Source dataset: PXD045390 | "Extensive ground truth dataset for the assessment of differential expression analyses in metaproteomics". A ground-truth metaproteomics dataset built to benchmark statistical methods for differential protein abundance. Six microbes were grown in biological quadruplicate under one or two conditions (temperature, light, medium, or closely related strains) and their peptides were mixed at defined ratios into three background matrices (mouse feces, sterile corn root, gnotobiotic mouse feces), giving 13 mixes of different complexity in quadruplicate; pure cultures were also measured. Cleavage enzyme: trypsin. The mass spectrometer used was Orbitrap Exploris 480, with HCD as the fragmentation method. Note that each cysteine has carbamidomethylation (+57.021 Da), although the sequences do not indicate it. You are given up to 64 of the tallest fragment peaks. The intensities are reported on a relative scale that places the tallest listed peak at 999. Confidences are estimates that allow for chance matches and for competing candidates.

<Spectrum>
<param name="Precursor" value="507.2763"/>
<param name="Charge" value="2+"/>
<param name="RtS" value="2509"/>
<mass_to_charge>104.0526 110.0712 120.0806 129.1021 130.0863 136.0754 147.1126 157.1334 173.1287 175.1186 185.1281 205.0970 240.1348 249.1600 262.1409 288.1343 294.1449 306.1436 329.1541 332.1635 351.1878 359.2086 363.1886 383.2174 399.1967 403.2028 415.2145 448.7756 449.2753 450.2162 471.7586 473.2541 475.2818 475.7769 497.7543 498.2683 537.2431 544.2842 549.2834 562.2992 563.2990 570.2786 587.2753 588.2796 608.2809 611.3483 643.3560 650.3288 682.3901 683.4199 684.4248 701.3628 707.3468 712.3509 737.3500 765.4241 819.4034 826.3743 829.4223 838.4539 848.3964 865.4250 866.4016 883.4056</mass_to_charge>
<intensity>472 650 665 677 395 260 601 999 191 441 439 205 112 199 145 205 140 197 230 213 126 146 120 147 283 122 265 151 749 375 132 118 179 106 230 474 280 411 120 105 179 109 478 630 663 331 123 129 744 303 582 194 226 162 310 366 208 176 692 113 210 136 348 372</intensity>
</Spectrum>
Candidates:
  ALM[+15.9949]AIVHDK, 0.99
PTMs: oxidation on M3
Elemental formula: C44H76N12O13S
Mass error: +0.5 ppm
Bonds covered: 8 of 8
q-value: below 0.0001
Ion assignments: 157.1334 [a2], 682.3901 [y6], 829.4223 [y7], 129.1021 [y1-H2O], 110.0712 [immonium H], 147.1126 [y1], 498.2683 [y4], 104.0526 [immonium M], 185.1281 [b2], 130.0863 [y1-NH3], 765.4241 [y7-CH4SO], 611.3483 [y5], 399.1967 [y3], 415.2145 [y7 2+], 332.1635 [b3], 383.2174 [y7-CH4SO 2+], 262.1409 [y2], 471.7586 [y8 2+], 403.2028 [b4]
Probable co-eluting peptide: FGTVASQM[+15.9949]R (2+, m/z 506.75): 175.1186 [y1], 205.0970 [b2], 306.1436 [b3], 537.2431 [y4], 608.2809 [y5], 707.3468 [y6]